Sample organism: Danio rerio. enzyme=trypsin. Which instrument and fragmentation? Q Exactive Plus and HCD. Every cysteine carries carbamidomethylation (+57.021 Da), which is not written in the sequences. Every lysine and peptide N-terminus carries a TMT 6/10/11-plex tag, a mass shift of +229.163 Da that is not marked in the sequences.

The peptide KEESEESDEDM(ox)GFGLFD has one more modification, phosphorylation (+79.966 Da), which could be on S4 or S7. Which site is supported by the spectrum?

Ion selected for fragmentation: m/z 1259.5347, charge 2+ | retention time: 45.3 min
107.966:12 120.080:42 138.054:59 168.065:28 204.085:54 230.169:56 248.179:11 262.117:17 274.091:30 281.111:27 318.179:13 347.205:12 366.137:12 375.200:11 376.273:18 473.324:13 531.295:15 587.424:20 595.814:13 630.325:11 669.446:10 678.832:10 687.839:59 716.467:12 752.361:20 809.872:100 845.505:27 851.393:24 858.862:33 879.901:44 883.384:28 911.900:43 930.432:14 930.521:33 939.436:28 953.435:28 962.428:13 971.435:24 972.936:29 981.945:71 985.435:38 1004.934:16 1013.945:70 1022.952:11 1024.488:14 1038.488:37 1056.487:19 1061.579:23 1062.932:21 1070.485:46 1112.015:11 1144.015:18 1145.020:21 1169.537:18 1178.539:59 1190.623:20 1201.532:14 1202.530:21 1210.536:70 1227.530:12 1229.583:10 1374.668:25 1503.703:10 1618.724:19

Supporting ion data: b5 at 1061.579 and b6 at 1190.623. Fit: S7, not S4. The modification lies on S7, hence KEESEES(ph)DEDM(ox)GFGLFD.

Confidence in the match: near certain, 99%
Peak assignments: 281.111 (y2) | 587.424 (b1) | 716.467 (b2) | 845.505 (b3) | 1061.579 (b5) | 1190.623 (b6) | 858.862 (b10^2) | 1062.932 (b14^2) | 1374.668 (b8-H3PO4) | 687.839 (b8-H3PO4^2) | 1503.703 (b9-H3PO4) | 752.361 (b9-H3PO4^2) | 1618.724 (b10-H3PO4) | 809.872 (b10-H3PO4^2) | 883.384 (b11-H3PO4^2) | 911.900 (b12-H3PO4^2) | 985.435 (b13-H3PO4^2) | 1013.945 (b14-H3PO4^2) | 1070.485 (b15-H3PO4^2) | 1144.015 (b16-H3PO4^2) | 1210.536 (prec-H3PO4^2) | 1227.530 (prec-CH4SO^2) | 262.117 (GFG internal) | 318.179 (FGL internal) | 375.200 (GFGL internal) | 120.080 (imm(F)) | 230.169 (tag ion)